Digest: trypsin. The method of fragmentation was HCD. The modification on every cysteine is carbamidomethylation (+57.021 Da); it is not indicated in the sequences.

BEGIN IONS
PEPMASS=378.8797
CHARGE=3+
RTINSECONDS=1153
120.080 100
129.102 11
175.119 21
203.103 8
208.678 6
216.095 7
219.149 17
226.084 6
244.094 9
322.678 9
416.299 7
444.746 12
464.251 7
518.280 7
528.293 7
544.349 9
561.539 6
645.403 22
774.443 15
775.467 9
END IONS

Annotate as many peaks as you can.
175.119: y1 +R, 416.299: y3 +LK, 544.349: y4 +Q, 645.403: y5 +T, 774.443: y6 +E, 444.746: y7²⁺ +N, 518.280: y8²⁺ +F, 219.149: a2, 216.095: int(NE-CO), 244.094: int(NE), 120.080: imm F

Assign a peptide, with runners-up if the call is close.
VFNETQLKR
Match probability: 99%

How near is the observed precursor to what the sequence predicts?
The m/z should be 378.8804 in theory, so the error is -1.8 ppm.

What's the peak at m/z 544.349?
m/z 544.349: y4, the last 4 residues (QLKR), charge 1+.

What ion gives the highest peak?
m/z 120.080 is identified as imm F, representing the immonium ion of phenylalanine.